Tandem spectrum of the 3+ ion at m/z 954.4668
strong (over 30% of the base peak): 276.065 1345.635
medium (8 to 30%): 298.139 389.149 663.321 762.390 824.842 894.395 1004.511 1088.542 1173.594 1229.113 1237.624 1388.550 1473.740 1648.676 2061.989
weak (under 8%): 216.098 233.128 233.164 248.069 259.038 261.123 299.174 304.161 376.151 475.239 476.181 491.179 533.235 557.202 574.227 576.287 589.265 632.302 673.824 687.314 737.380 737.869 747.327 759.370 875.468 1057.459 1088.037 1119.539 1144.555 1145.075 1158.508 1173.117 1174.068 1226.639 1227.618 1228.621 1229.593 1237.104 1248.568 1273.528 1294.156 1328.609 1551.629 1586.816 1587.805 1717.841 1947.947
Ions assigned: 216.098 (int(NT)), 248.069 (a2), 276.065 (b2), 389.149 (b3), 475.239 (y3), 476.181 (int(NTEM)), 557.202 (b5-NH3), 574.227 (b5), 576.287 (y4), 663.321 (y5), 687.314 (b6), 737.380 (y12++), 762.390 (y6), 875.468 (y7), 1004.511 (y8), 1088.037 (y18++), 1088.542 (y18++ iso1), 1119.539 (y9), 1228.621 (y21-NH3++), 1229.113 (y21-NH3++ iso1), 1237.104 (y21++), 1248.568 (y10), 1328.609 (y11-NH3), 1345.635 (y11), 1473.740 (y12), 1586.816 (y13), 1717.841 (y14), 1947.947 (y16), 2061.989 (y17)
Possible identities:
#1 DC(cam)IQGLINTEMIKPEDEIVSTYHR [very high]
Theoretical neutral mass: 2860.3735 Da; Precursor error: +1.8 ppm; Explained intensity: 59%; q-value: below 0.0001; Organism: Sordaria macrospora; Order taken from the database: D1-C2, Q4-G5, T9-E10, Y22-R24
Probably co-isolated: FLPYDDTYFDVNDER/2 at m/z 954.92, with 304.161 (y2), 632.302 (y5), 747.327 (y6), 894.395 (y7), 1057.459 (y8), 1158.508 (y9), 1273.528 (y10), 1388.550 (y11), 1551.629 (y12), 1648.676 (y13)

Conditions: Species of origin: Sordaria macrospora. Proteolysis: trypsin.